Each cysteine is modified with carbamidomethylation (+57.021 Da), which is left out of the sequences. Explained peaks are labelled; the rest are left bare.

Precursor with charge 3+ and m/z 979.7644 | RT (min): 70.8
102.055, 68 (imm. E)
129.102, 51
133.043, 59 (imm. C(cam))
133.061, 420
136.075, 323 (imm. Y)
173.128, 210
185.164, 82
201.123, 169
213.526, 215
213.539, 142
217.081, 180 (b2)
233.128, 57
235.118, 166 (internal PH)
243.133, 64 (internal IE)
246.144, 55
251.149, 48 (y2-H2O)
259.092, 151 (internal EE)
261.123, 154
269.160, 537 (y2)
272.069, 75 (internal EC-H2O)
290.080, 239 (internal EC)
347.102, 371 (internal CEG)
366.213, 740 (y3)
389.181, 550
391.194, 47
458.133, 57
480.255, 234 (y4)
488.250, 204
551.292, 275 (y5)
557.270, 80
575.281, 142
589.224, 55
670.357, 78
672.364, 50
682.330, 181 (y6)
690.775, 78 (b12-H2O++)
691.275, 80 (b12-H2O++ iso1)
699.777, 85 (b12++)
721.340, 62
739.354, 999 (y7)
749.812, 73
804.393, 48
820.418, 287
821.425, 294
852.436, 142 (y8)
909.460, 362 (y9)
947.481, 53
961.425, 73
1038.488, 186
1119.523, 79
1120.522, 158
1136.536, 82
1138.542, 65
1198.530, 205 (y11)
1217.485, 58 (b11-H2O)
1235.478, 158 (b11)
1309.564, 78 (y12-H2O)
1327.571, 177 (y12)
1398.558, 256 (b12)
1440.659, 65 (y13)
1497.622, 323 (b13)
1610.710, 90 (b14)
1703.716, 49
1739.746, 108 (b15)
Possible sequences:
1. SEEEEDATKDTYVIECEGIGMANPHL (prob. 0.99)
PTMs: only the fixed ones
Cleavages seen: 14 of 25
Protein match: RNA 3'-terminal phosphate cyclase (RtcA, Q9D7H3)
Observed mass: 2936.271 Da
Residues the ladder does not order: S1-E2, E3-T11, C16-E17, H25-L26

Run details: Organism(s): Mus musculus. The protein sample was treated with trypsin for digestion. Spectrometer: Q Exactive HF.